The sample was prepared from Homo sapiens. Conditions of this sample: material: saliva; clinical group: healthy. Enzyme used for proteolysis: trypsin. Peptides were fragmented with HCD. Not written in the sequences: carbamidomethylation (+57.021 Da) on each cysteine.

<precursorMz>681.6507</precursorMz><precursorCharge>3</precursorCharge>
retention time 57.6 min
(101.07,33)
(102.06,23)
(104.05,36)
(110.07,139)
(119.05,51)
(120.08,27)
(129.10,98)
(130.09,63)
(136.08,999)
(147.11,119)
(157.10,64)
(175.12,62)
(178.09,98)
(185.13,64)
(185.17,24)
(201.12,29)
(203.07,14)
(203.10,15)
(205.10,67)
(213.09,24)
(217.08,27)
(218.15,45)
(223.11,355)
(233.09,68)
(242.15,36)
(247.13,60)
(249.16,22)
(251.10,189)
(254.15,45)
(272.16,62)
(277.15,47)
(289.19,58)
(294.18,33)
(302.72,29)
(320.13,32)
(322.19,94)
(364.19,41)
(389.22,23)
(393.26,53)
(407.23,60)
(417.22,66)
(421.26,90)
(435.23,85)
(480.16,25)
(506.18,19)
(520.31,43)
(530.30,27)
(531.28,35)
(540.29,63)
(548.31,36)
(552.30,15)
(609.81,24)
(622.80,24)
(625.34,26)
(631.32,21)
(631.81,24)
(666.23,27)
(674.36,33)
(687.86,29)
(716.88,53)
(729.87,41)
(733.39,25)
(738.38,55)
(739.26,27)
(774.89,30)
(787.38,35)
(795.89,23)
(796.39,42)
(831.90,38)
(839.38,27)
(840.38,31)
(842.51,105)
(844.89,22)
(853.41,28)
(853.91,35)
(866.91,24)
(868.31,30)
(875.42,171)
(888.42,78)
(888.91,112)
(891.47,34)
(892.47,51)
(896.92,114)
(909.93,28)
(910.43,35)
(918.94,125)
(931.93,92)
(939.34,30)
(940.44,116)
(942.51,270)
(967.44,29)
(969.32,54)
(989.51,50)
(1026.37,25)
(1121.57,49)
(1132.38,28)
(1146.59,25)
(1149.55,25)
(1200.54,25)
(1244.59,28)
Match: YSSDDTLDRISDRN[+0.9840]DAAK (0.95)
Modified residues: deamidation on N14
Theoretical neutral mass: 2041.9189 Da
Protein: Sciellin (SCEL, O95171)
Location: 89-106
Protein's organism: Homo sapiens
Measured neutral mass: 2041.930 Da
Annotated peaks: 147.11 [y1], 218.15 [y2], 289.19 [y3], 1146.59 [y10], 631.32 [y11++], 687.86 [y12++], 738.38 [y13++], 795.89 [y14++], 853.41 [y15++], 896.92 [y16++], 940.44 [y17++], 251.10 [b2], 129.10 [y1-H2O], 130.09 [y1-NH3], 201.12 [y2-NH3], 272.16 [y3-NH3], 1244.59 [y11-NH3], 622.80 [y11-NH3++], 729.87 [y13-NH3++], 787.38 [y14-NH3++], 844.89 [y15-NH3++], 931.93 [y17-NH3++], 233.09 [b2-H2O], 320.13 [b3-H2O], 223.11 [a2], 203.07 [internal SD], 217.08 [internal DT], 136.08 [imm. Y], 631.81 [y11++ iso1], 796.39 [y14++ iso1], 853.91 [y15++ iso1]